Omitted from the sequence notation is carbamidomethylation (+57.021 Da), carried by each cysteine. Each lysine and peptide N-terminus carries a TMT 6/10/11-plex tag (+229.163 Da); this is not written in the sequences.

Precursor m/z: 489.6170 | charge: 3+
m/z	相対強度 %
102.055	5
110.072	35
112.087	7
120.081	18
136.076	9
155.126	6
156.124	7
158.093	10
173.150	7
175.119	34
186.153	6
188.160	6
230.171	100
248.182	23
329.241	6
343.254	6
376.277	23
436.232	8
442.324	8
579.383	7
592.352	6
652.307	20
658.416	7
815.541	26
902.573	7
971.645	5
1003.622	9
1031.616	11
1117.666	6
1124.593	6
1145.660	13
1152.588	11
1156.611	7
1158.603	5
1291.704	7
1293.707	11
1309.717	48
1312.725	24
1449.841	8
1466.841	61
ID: IKDSENFR, 99%
Mass error: -0.2 ppm; Intensity explained: 55%; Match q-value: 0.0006; Taxon: Homo sapiens; Neutral mass: 1465.829 Da
Assigned peaks: 175.119 is y1, 436.232 is y3, 652.307 is y5, 1124.593 is y7, 343.254 is b1, 815.541 is b3, 902.573 is b4, 1031.616 is b5, 1145.660 is b6, 158.093 is y1-17, 1003.622 is a5, 1117.666 is a6, 1466.841 is parent, 102.055 is immonium E, 112.087 is immonium R-17, 120.081 is immonium F, 230.171 is whole tag

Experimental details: Biological source: Homo sapiens. Proteins were cut into peptides with trypsin. The data come from Q Exactive HF-X. Where isotope peaks gave a fragment's charge, it was converted to its singly charged m/z.